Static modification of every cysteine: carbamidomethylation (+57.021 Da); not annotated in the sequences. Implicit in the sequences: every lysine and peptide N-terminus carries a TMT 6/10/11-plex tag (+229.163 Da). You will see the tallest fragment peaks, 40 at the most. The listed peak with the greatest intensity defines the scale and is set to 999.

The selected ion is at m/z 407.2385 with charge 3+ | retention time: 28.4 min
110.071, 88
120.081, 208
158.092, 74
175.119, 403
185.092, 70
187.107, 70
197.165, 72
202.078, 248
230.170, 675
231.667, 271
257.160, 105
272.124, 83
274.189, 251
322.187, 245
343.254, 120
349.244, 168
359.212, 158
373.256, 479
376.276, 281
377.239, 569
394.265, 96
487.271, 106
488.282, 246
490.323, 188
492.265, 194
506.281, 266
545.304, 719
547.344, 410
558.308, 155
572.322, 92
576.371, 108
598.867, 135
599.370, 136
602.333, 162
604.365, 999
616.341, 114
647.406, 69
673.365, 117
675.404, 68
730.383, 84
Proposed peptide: FIGGAGDVVR (0.99)
Modifications: only the fixed ones | Molecular formula: C52[13C]4H91N14[15N]O15 | Theoretical neutral mass: 1218.6924 Da | Intensity explained: 67% | Bond coverage: 9 of 9 | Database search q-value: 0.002 | Source protein: Alpha/beta hydrolase (EU348_06875, A0A411DKM3)
Annotated peaks:
| m/z | ion |
|---|---|
| 120.081 | immonium F |
| 158.092 | y1-17 |
| 175.119 | y1 |
| 230.170 | whole tag |
| 257.160 | y2-17 |
| 272.124 | GDV internal |
| 274.189 | y2 |
| 349.244 | a1 |
| 373.256 | y3 |
| 377.239 | b1 |
| 488.282 | y4 |
| 490.323 | b2 |
| 545.304 | y5 |
| 547.344 | b3 |
| 576.371 | a4 |
| 604.365 | b4 |
| 616.341 | y6 |
| 647.406 | a5 |
| 673.365 | y7 |
| 675.404 | b5 |
| 730.383 | y8 |

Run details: In terms of species, the sample is from Chryseobacterium sp. P567. The sample: strain: WX1; material: cells; time: 24 h; medium: doxycycline degradation medium. enzyme=trypsin. Data were collected with HCD fragmentation on Orbitrap Exploris 480.